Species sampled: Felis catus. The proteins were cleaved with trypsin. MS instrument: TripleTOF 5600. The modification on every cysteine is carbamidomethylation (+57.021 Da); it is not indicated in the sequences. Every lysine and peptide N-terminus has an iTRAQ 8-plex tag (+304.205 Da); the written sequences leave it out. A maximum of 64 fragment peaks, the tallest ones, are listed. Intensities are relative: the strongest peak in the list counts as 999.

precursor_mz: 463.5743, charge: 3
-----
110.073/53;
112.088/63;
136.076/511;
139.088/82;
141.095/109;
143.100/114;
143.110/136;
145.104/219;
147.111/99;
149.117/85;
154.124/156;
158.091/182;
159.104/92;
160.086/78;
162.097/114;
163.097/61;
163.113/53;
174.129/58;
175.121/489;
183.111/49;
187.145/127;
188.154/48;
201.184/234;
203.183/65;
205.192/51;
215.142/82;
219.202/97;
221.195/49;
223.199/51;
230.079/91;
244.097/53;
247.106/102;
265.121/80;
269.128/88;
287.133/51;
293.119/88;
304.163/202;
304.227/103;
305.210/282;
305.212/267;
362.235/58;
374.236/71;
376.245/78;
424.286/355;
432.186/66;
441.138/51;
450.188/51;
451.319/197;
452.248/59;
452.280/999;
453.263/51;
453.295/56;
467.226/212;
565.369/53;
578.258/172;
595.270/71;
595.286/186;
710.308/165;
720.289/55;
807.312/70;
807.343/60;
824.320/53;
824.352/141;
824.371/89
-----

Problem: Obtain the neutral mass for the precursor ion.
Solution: 1387.701 Da, found by subtracting 1.00728 from the m/z and multiplying the difference by 3.

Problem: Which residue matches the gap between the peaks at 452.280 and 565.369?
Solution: For a gap of 113.089, the match is leucine or isoleucine (L/I), with residue mass 113.084.

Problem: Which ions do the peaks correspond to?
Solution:
| m/z | ion |
|---|---|
| 175.121 | y1 +R |
| 304.163 | y2 +E |
| 467.226 | y3 +Y |
| 595.286 | y4 +Q |
| 710.308 | y5 +D |
| 824.352 | y6 +N |
| 452.280 | b1 +F |
| 565.369 | b2 +I |
| 158.091 | y1-NH3 |
| 287.133 | y2-NH3 |
| 578.258 | y4-NH3 |
| 807.312 | y6-NH3 |
| 424.286 | a1 |
| 230.079 | internal-ND |
| 112.088 | imm(R-NH3) |
| 136.076 | imm(Y) |
| 305.212 | intact tag |

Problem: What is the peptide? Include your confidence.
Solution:
  FINDQYER (99%)